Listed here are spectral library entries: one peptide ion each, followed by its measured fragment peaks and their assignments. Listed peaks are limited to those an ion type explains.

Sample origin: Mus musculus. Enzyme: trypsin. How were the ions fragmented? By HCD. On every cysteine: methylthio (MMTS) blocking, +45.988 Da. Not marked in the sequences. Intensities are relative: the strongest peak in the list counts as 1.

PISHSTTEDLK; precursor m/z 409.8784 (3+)
86.097 ... 0.383 imm. L/I
102.055 ... 0.081 imm. E
110.072 ... 1.000 imm. H
129.102 ... 0.636 y1-H2O
130.086 ... 0.270 y1-NH3
147.113 ... 0.421 y1
183.149 ... 0.200 a2
218.121 ... 0.106 b4++
225.098 ... 0.101 SH internal
260.197 ... 0.384 y2
605.313 ... 0.122 y5
706.360 ... 0.100 y6
793.394 ... 0.096 y7
How sure: almost certain

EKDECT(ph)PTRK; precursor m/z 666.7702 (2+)
240.134 ... 0.279 b2-H2O
355.162 ... 0.134 b3-H2O
373.171 ... 0.093 b3
483.303 ... 0.070 y4-H2O
484.202 ... 0.078 b4-H2O
501.314 ... 0.484 y4
502.213 ... 0.061 b4
538.201 ... 0.072 y8++
553.259 ... 0.086 y9-H3PO4++
584.350 ... 0.103 y5-H3PO4
602.245 ... 0.061 y9++
617.781 ... 1.000 parent-H3PO4++
657.763 ... 0.379 parent-H2O++
733.348 ... 0.087 y6-H3PO4
734.250 ... 0.080 b6-H3PO4
831.324 ... 0.063 y6
862.391 ... 0.117 y7-H3PO4
977.417 ... 0.224 y8-H3PO4
1075.396 ... 0.146 y8
How sure: almost certain